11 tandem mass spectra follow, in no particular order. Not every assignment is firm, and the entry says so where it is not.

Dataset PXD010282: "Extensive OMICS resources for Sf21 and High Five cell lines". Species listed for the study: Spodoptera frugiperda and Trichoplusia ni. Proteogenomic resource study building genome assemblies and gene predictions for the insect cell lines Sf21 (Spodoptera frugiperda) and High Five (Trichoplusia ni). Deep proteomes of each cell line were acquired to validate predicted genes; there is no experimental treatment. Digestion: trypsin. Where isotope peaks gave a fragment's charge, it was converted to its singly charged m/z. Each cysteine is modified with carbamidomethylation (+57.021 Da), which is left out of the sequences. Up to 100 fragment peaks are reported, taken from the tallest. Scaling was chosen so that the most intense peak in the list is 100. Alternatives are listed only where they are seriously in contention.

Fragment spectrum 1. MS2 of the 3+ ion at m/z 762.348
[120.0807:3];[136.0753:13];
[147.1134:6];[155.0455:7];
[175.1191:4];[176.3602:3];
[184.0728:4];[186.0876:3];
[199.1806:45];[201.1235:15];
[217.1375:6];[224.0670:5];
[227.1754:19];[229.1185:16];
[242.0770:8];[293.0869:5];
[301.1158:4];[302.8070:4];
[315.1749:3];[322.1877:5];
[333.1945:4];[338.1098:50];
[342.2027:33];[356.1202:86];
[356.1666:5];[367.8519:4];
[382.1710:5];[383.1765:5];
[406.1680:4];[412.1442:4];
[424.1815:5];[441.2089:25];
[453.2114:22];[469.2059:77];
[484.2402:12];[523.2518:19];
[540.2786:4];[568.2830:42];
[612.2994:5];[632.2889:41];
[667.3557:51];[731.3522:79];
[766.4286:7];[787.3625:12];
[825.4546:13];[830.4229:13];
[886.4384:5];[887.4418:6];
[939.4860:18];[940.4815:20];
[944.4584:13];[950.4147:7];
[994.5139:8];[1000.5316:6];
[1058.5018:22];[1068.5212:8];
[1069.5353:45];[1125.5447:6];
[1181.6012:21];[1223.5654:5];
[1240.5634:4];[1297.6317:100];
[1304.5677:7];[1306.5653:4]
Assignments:
120.0807  F immonium
136.0753  Y immonium
155.0455  b2
175.1191  y1
186.0876  internal-NA
201.1235  internal-VE-28
224.0670  b3-18
229.1185  internal-VE
242.0770  b3
301.1158  internal-NAD
322.1877  y2
338.1098  b4-18
356.1202  b4
441.2089  a5
469.2059  b5
540.2786  a6
568.2830  b6
632.2889  y4
667.3557  y5-64
731.3522  y5
766.4286  y6-64
830.4229  y6
944.4584  y7
994.5139  y8-64
1058.5018  y8
1125.5447  y9-64
1304.5677  y10
Best match: GN(-nh3)SNLVVENADMNNVVYM(ox)FR (likely, 70%)

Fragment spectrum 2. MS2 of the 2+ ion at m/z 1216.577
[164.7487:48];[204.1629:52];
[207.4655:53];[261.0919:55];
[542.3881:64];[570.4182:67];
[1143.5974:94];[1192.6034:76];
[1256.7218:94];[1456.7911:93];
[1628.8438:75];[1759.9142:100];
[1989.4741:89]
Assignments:
1143.5974  y10
1456.7911  y13
1628.8438  y15
1759.9142  y16
Best match: QDM(ox)PNAMTAAELTNALN(deam)LNNLR (long shot, 20%); QDM(ox)PNAMTAAELTNALNLN(deam)NLR (long shot, 15%); QDM(ox)PNAMTAAELTN(deam)ALNLNNLR (long shot, 15%); QDM(ox)PNAMTAAELTNALNLNN(deam)LR (long shot, 5%)
Too few site-determining ions to place the modification firmly.

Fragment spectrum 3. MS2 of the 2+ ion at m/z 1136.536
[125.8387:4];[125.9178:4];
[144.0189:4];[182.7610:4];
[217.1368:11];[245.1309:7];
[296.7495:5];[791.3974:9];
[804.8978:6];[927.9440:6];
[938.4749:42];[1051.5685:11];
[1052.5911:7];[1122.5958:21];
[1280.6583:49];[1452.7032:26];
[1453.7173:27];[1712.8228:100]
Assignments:
217.1368  a2
245.1309  b2
791.3974  y8
938.4749  y9
1051.5685  y10
1122.5958  y11
1280.6583  y13
1452.7032  y15
1453.7173  y15 isotope
1712.8228  y17
Best match: MINSNPYGN(deam)GTAIFTTNGATAR (very likely, 90%)
Formula: C96H150N28O34S
Monoisotopic mass: 2271.0590 Da
Explained intensity: 89%
Cleavages seen: 8 of 21

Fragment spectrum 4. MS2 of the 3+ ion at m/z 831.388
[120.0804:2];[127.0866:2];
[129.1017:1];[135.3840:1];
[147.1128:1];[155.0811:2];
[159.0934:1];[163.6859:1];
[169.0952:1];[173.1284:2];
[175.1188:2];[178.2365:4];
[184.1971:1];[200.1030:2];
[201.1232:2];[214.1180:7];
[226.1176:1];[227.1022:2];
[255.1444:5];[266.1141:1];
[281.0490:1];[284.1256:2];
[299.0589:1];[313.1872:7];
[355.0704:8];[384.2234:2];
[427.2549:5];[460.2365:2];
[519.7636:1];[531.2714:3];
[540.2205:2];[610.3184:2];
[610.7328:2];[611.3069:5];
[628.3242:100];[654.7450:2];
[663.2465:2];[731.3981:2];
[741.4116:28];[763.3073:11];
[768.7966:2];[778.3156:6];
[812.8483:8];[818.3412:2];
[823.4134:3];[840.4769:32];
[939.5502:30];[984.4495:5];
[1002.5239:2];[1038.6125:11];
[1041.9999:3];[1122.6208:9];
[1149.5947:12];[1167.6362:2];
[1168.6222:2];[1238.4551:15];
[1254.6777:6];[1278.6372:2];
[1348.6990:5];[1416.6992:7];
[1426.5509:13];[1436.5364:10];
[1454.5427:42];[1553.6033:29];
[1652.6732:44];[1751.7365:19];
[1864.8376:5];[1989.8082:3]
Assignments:
127.0866  a2
155.0811  b2
175.1188  y1
226.1176  internal-PAG
227.1022  internal-PE
255.1444  y2-17
266.1141  b3-18
284.1256  b3
427.2549  internal-EVVV
460.2365  y4
531.2714  y5
611.3069  y6-17
628.3242  y6
741.4116  y7
840.4769  y8
939.5502  y9
984.4495  b9
1038.6125  y10
1167.6362  y11
1238.4551  b11
1254.6777  y12
1426.5509  a13
1436.5364  b13-18
1454.5427  b13
1553.6033  b14
1652.6732  b15
1751.7365  b16
1864.8376  b17
Best match: GPEQLCDALTDSEVVVIPAGMPR, carrying a calcium ion in place of two protons (+37.947 Da) at an undetermined site (very likely, 90%)

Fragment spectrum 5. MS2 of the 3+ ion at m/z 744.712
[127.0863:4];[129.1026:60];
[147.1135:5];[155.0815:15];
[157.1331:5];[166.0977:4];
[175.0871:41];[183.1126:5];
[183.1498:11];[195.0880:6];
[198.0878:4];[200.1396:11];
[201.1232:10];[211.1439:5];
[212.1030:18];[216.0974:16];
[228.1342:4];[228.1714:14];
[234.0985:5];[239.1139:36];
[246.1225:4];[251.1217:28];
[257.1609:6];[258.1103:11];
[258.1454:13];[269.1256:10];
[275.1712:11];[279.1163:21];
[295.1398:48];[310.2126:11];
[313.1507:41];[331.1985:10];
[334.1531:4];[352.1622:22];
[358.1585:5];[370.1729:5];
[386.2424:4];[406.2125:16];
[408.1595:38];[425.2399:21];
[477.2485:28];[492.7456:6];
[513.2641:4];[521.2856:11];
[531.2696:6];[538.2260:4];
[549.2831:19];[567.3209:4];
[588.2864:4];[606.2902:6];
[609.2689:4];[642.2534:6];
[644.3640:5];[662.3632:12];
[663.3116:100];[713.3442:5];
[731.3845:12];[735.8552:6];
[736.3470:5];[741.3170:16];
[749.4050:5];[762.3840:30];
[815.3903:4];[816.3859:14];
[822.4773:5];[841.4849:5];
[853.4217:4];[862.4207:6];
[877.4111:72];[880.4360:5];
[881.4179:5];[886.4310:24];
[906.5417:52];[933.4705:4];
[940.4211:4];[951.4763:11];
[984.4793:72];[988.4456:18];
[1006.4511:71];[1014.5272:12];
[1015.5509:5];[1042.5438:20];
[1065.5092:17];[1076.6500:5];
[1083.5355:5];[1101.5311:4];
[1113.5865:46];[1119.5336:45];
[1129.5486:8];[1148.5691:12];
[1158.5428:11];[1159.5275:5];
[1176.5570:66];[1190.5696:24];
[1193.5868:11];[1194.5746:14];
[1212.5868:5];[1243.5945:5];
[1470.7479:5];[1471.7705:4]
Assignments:
129.1026  y1-18
147.1135  y1
211.1439  b2-17
228.1714  b2
257.1609  y2-18
258.1103  internal-GEA
258.1454  y2-17
275.1712  y2
295.1398  y5-17(2+)
310.2126  internal-PLV
358.1585  internal-LED
406.2125  y3
425.2399  internal-PLVD
477.2485  y4
513.2641  b9-17(2+)
588.2864  y5-18
606.2902  y5
663.3116  y6
762.3840  y7
822.4773  b8-18
877.4111  y8
988.4456  y9-18
1006.4511  y9
1042.5438  b9
1101.5311  y10-18
1113.5865  b10
1119.5336  y10
1190.5696  y11
1470.7479  b13
Best match: VKPLVDSTW(ox)ALEDVGEAMQK (likely, 75%)

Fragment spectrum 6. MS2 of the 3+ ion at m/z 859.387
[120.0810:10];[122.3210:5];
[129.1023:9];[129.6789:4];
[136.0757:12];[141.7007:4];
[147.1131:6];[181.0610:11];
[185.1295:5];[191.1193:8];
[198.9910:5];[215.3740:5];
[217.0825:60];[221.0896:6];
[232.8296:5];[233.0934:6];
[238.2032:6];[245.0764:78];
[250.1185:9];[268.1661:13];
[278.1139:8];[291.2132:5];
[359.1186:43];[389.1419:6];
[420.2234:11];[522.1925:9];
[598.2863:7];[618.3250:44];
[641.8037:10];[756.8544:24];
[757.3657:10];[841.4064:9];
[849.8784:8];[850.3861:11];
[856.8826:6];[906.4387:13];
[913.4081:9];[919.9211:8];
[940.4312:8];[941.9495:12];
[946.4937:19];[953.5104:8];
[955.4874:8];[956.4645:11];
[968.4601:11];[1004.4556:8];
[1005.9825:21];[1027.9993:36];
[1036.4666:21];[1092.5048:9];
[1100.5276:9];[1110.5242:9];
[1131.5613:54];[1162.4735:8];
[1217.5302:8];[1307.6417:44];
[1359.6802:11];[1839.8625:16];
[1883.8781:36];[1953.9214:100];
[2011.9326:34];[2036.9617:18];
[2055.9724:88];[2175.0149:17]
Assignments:
129.1023  y1-18
136.0757  Y immonium
147.1131  y1
185.1295  internal-AL
217.0825  a2
245.0764  b2
250.1185  internal-NY-28
278.1139  internal-NY
359.1186  b3
420.2234  y3
522.1925  b4
618.3250  y5
756.8544  y13(2+)
849.8784  y15(2+)
850.3861  y15(2+) isotope
906.4387  y16(2+)
941.9495  y17(2+)
946.4937  y8
968.4601  y18-18(2+)
1027.9993  y19(2+)
1100.5276  y20-18(2+)
1953.9214  y18
2036.9617  y19-18
Best match: DENYTAALADADQTITLNPTWSK + a calcium ion in place of two protons (+37.947 Da) (site open) (very likely, 90%)

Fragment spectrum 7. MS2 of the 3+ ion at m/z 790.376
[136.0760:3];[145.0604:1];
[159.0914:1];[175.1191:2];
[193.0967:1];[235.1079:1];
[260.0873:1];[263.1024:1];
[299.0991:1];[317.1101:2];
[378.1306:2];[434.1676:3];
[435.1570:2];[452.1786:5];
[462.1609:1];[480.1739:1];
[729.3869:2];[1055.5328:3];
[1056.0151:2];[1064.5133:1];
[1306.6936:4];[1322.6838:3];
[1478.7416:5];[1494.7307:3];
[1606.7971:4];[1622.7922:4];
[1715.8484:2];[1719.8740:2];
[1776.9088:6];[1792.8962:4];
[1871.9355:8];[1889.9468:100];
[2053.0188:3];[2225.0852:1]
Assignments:
136.0760  Y immonium
145.0604  b2
175.1191  y1
260.0873  b3
299.0991  b4-18
317.1101  b4
452.1786  a5
462.1609  b5-18
480.1739  b5
729.3869  y7
1055.5328  y21(2+)
1306.6936  y13
1478.7416  y15
1606.7971  y16
1719.8740  y17
1776.9088  y18
1871.9355  y19-18
1889.9468  y19
2053.0188  y20
2225.0852  y22
Best match: GSDGYP(ox)GLQGDRGPP(ox)GPPGLTGER (long shot, 30%)

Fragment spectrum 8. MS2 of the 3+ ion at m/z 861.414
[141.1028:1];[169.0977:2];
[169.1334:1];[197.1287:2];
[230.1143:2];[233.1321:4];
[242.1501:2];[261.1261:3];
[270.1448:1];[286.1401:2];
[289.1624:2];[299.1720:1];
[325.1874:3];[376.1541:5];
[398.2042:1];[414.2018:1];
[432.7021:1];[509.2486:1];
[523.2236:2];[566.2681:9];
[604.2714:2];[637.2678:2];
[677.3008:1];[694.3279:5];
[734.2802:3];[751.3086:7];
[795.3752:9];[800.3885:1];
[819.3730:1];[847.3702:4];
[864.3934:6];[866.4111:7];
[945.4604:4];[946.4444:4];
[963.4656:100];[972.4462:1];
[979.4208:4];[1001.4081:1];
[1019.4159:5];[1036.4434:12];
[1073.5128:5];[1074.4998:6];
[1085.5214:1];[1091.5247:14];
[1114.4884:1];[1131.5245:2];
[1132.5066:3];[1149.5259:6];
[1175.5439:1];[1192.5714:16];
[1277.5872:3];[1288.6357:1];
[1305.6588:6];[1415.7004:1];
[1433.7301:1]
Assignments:
141.1028  internal-PA-28
169.0977  internal-PA
197.1287  b2-64
230.1143  internal-TQ
233.1321  a2
242.1501  internal-LQ
261.1261  b2
270.1448  internal-PAT
286.1401  internal-IN(deam)G
289.1624  y3
299.1720  internal-GLQ
376.1541  b3
398.2042  internal-TQPA
414.2018  internal-N(deam)GLQ
509.2486  y5
523.2236  b4
566.2681  y6
637.2678  b5
677.3008  y7-17
694.3279  y7
734.2802  b6-17
751.3086  b6
795.3752  y8
847.3702  b7-17
864.3934  b7
866.4111  y9
945.4604  y10-18
946.4444  y10-17
963.4656  y10
972.4462  b9-64
979.4208  b8
1019.4159  b9-17
1036.4434  b9
1073.5128  y11-18
1074.4998  y11-17
1085.5214  b10-64
1091.5247  y11
1131.5245  b10-18
1132.5066  b10-17
1149.5259  b10
1175.5439  y12-17
1192.5714  y12
1277.5872  b11
1288.6357  y13-17
1305.6588  y13
1415.7004  y14-18
Best match: M(ox)LDFNNIN(deam)GLQLTQPATQGGYGGR (near certain, 98%)
Formula: C110H172N32O38S
Monoisotopic mass: 2581.2231 Da
Explained intensity: 96%
Cleavages seen: 19 of 23

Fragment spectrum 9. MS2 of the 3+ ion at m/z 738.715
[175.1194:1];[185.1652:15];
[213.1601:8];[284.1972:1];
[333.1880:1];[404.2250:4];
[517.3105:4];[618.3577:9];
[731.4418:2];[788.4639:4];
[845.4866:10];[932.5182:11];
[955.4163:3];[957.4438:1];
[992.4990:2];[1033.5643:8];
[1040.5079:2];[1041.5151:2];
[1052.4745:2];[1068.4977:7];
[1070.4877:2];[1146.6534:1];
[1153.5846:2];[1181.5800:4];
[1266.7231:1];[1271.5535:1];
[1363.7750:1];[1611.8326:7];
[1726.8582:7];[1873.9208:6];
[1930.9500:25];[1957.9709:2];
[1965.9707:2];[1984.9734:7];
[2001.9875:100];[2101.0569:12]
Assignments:
175.1194  y1
185.1652  a2
213.1601  b2
284.1972  b3
333.1880  y3
404.2250  y4
517.3105  y5
618.3577  y6
731.4418  y7
788.4639  y8
845.4866  y9
932.5182  y10
955.4163  b9
992.4990  y20-18(2+)
1033.5643  y11
1040.5079  a10
1068.4977  b10
1146.6534  y12
1153.5846  a11
1181.5800  b11
1611.8326  y16
1726.8582  y17
1873.9208  y18
1930.9500  y19
1984.9734  y20-17
2001.9875  y20
2101.0569  y21
Best match: IVAGFDNESLLTSGGLTIAGTR with a sodium ion in place of a proton (+21.982 Da) (unlocalised) (very likely, 90%)

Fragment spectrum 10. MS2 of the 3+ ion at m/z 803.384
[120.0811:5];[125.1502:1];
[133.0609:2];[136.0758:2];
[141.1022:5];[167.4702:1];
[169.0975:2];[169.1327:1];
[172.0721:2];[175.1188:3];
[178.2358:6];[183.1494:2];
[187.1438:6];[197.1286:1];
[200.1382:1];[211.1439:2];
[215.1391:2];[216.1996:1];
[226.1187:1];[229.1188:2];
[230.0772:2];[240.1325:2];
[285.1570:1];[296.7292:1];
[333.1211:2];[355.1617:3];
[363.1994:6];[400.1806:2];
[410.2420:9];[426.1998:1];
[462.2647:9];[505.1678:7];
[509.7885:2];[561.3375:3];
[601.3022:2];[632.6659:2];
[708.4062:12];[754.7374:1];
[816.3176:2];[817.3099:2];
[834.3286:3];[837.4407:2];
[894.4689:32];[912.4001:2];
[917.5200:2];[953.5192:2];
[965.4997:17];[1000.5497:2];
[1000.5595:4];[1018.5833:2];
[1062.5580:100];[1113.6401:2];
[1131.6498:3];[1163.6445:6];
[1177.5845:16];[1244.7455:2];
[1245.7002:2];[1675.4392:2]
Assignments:
120.0811  F immonium
141.1022  internal-PA-28
169.0975  internal-PA
172.0721  internal-GN
175.1188  y1
187.1438  internal-TL-28
197.1286  internal-TL-18
215.1391  internal-TL
226.1187  internal-PAG
229.1188  internal-VE
285.1570  internal-LGN
333.1211  b2
355.1617  internal-PAGE
363.1994  y3
400.1806  internal-GNLD
462.2647  y4
505.1678  b4
561.3375  y5
601.3022  internal-PAGEFV
708.4062  y6
816.3176  b7-18
817.3099  b7-17
834.3286  b7
837.4407  y7
894.4689  y8
965.4997  y9
1062.5580  y10
1177.5845  y11
Best match: NW(diox)GDVETLGNLDPAGEFVVSTR (very likely, 85%)
Formula: C104H158N28O38
Monoisotopic mass: 2407.1292 Da
Explained intensity: 78%
Cleavages seen: 13 of 21

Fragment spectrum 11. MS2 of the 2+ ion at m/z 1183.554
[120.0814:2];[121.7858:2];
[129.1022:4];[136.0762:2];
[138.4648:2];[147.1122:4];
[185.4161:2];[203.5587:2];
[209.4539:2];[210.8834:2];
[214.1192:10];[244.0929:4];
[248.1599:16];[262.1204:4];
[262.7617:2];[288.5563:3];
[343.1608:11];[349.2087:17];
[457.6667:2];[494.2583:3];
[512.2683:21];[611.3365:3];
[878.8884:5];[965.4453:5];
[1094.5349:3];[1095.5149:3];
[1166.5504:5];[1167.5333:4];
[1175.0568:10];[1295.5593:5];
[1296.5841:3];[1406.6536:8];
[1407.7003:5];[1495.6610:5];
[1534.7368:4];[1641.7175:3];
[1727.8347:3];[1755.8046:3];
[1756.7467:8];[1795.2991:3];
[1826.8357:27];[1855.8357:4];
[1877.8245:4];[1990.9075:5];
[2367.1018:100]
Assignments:
120.0814  F immonium
129.1022  y1-18
136.0762  Y immonium
147.1122  y1
214.1192  b2
248.1599  y2
343.1608  b3
349.2087  y3
494.2583  y4-18
512.2683  y4
611.3365  y5
1175.0568  parent-17(2+)
1295.5593  b11
1534.7368  y13
1641.7175  b14
Best match: VNEFNNNQALEQAFNVYTTK with a sodium ion in place of a proton (+21.982 Da) (unlocalised) (very likely, 90%)